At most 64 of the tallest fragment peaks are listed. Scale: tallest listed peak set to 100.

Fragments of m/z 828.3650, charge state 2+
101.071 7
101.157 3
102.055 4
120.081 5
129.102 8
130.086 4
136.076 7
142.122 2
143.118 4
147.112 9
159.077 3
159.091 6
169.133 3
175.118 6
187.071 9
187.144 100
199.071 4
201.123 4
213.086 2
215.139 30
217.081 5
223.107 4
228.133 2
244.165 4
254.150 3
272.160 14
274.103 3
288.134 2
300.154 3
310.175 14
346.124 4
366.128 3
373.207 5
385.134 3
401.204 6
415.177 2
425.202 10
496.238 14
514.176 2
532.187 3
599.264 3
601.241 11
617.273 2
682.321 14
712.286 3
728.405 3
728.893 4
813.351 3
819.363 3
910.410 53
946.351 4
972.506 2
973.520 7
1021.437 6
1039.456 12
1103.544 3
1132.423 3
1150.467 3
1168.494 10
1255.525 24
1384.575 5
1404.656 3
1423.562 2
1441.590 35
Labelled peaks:
147.112,y1
310.175,y2
425.202,y3
496.238,y4
682.321,y5
813.351,y6
910.410,y7
1039.456,y8
1168.494,y9
1255.525,y10
1384.575,y11
1441.590,y12
215.139,b2
272.160,b3
401.204,b4
617.273,b6
129.102,y1-H2O
130.086,y1-NH3
1021.437,y8-H2O
254.150,b3-H2O
599.264,b6-H2O
187.144,a2
244.165,a3
373.207,a4
819.363,precursor-H2O^2
159.077,GE-CO internal
187.071,GE internal
199.071,ES-H2O internal
217.081,ES internal
274.103,GES internal
300.154,LGE internal
346.124,ESE internal
415.177,PMW internal
601.241,PMWAD internal
102.055,imm(E)
136.076,imm(Y)
159.091,imm(W)
Best match: TLGESEEPMWADYK
Certainty: near certain, 99%
Competing matches: none in contention
PTMs: none; Chemical formula: C73H106N16O26S; Calculated mass: 1654.7185 Da; Error: -1.8 ppm; Cleavages seen: 12 of 13; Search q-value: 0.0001; From protein: Uncharacterized protein (AXG93_1193s1160, A0A176WLA1); Position in protein: 151-164; Taxon: Marchantia polymorpha

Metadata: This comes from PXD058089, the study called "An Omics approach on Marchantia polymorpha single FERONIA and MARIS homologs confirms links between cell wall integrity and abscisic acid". This sample is of Marchantia polymorpha origin. Experimental condition: run type: fraction series; material: thallus with rhizoids; pooled conditions: Tak-1, Tak-2, Mpfer-1, Mpmri-1; extract: strong cation exchange fractionation; fraction: SCX fraction 5. Protein digestion was performed with trypsin. Acquired on Q Exactive Plus with HCD.